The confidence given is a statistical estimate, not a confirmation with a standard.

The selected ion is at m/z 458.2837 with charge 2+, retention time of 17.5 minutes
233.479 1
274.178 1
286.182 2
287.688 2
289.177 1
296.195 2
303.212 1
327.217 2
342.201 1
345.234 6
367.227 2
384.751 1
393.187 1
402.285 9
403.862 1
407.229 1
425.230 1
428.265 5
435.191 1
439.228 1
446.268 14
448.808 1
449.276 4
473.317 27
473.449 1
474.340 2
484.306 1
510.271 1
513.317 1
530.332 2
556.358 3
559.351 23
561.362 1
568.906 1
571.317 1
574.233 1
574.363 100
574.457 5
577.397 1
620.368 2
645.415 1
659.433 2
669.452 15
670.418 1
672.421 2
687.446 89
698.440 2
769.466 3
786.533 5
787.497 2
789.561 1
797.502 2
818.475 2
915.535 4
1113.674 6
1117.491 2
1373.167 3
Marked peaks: 303.212 y2+, 402.285 y3+, 473.317 y4+, 574.363 y5+, 287.688 y5++, 687.446 y6+, 786.533 y7+, 342.201 b3+, 769.466 b7+, 286.182 y2-NH3+, 556.358 y5-H2O+, 669.452 y6-H2O+, 670.418 y6-NH3+, 384.751 y7-H2O++, 449.276 precursor-H2O++
Likeliest peptide: EVITAVRK
Certainty: high, 99%
Alternatives: none
Modifications: none | Theoretical neutral mass: 914.5549 Da | Error: -2.3 ppm | Explained intensity: 69% | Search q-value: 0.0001 | Protein: Collagen alpha-3(VI) chain (COL6A3, P12111) | Precursor neutral mass: 914.553 Da | Residues the ladder does not order: none

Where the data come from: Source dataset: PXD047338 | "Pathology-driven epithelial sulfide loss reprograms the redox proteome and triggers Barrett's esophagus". Sample organism: Homo sapiens. Biopsies lysed in HEN buffer with NBF-Cl; persulfidated proteins enriched (dimedone-based switch) or total proteome after methanol/chloroform precipitation; trypsin digestion, HLB desalting; nanoLC C18 gradient, timsTOF Pro 2 PASEF DDA; PEAKS Online. Digested with trypsin. These spectra were measured on timsTOF Pro 2.